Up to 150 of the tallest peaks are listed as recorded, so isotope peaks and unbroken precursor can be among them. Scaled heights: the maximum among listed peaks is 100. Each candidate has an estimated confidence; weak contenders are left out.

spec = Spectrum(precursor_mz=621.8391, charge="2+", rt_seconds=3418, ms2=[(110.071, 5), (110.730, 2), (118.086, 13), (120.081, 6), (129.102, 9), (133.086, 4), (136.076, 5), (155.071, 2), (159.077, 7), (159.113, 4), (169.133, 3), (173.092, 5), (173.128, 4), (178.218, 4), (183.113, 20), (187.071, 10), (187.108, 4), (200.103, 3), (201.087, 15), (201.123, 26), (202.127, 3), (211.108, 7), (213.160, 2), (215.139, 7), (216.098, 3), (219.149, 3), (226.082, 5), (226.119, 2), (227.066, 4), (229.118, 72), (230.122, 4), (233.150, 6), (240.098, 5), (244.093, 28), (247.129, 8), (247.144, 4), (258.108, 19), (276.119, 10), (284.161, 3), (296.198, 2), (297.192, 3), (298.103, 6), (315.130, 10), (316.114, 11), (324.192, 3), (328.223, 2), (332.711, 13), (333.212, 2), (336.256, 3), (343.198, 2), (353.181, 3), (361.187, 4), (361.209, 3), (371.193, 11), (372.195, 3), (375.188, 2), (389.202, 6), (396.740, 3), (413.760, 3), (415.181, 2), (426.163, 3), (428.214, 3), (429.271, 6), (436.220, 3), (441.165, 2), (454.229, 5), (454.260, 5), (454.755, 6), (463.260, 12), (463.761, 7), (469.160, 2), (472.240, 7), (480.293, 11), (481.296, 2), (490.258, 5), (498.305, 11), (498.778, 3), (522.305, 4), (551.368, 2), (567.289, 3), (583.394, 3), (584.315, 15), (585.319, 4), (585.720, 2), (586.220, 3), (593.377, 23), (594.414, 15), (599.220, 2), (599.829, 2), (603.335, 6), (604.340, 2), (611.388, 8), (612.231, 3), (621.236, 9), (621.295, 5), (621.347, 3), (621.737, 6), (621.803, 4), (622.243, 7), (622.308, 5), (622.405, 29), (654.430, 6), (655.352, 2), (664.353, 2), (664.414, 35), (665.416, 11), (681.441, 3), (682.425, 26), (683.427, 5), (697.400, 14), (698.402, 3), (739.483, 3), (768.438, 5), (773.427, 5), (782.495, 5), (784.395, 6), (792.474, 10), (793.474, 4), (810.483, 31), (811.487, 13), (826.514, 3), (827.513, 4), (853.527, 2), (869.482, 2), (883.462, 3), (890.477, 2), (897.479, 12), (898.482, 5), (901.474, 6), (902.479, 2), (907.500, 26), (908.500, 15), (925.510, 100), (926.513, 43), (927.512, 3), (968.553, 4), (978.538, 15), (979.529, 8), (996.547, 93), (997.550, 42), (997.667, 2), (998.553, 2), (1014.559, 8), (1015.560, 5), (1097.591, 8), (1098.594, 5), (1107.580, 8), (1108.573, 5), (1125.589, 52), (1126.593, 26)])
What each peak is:
ion	m/z
y1	118.086
int(DA-CO)	159.077
int(AE-CO)	173.092
int(DA)	187.071
int(AQ)	200.103
int(AE)	201.087
a2	201.123
a2 isotope	202.127
b2-H2O	211.108
int(VI)	213.160
int(QD-CO)	216.098
b2	229.118
b2 isotope	230.122
int(QD)	244.093
y2	247.129
b5-H2O^2+	297.192
int(DAE-H2O)	298.103
int(AQD)	315.130
int(DAE)	316.114
b3-H2O	324.192
b6-H2O^2+	332.711
b6-H2O^2+ isotope	333.212
b7-H2O^2+	396.740
y4-H2O	415.181
int(LAQD)	428.214
b8^2+	463.260
b8^2+ isotope	463.761
b4-H2O	480.293
b4-H2O isotope	481.296
b4	498.305
b9^2+	498.778
a5	583.394
b5-H2O	593.377
b5	611.388
a6	654.430
b6-H2O	664.414
b6-H2O isotope	665.416
b6	682.425
b6 isotope	683.427
b7-H2O	792.474
b7-H2O isotope	793.474
b7	810.483
b7 isotope	811.487
y8-H2O	883.462
y8	901.474
y8 isotope	902.479
b8-H2O	907.500
b8-H2O isotope	908.500
b8	925.510
b8 isotope	926.513
b8 2nd isotope	927.512
a9	968.553
b9-H2O	978.538
b9-NH3	979.529
b9	996.547
b9 isotope	997.550
b9 2nd isotope	998.553
y9	1014.559
y9 isotope	1015.560
a10	1097.591
a10 isotope	1098.594
b10-H2O	1107.580
b10	1125.589
b10 isotope	1126.593
Hits:
#1 EVIRLAQDAEV (99%)
Share of listed intensity explained: 68%
Cleavages seen: 9 of 10
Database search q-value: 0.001
Organism: Homo sapiens
Order not fixed by the main ion series: E1-V2

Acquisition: Taxonomy: Homo sapiens. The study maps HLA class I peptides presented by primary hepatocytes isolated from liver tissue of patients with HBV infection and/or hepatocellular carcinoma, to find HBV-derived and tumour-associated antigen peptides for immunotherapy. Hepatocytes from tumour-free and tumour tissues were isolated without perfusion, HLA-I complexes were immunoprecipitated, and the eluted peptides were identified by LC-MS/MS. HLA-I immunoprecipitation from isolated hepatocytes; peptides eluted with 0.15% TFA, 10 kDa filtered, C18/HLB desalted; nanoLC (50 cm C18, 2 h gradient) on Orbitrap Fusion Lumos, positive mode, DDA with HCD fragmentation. Recorded for this sample: extract: HLA-I bound peptides (immunoprecipitation). Measurement was carried out with no protease digestion. Peptides were fragmented with HCD and the spectra were recorded on Orbitrap Fusion Lumos.